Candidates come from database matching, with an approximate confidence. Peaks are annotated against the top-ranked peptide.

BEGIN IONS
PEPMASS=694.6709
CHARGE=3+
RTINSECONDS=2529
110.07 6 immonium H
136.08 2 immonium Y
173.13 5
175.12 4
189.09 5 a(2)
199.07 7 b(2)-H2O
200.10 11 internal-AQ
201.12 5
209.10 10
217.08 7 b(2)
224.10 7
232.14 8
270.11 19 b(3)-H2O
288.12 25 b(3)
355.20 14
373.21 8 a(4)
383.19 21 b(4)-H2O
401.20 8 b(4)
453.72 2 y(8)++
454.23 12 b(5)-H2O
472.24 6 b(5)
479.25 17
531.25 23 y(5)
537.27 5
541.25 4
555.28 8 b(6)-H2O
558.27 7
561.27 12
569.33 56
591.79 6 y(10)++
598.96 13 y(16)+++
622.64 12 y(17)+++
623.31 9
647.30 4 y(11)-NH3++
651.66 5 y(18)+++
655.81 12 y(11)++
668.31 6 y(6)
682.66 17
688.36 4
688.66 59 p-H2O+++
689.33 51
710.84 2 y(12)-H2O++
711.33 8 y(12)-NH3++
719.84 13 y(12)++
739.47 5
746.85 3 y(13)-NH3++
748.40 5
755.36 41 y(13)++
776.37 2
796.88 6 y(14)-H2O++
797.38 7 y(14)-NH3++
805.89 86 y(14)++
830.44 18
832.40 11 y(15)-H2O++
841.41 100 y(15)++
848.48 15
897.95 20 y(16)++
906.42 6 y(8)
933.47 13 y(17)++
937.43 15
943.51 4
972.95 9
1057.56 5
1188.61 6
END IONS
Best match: ESALATAQQYLHTHPSGRD
Probability: 99%
PTMs: none
Molecular formula: C88H136N28O31
Theoretical neutral mass: 2080.9926 Da
Explained intensity: 65%
Protein match: Advillin (AVIL, O75366)
Protein's organism: Homo sapiens
Precursor neutral mass: 2080.991 Da
Order not shown by the fragments: Y10-L11, H12-T13, P15-D19

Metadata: Organism(s): Homo sapiens. Fragmentation used: HCD.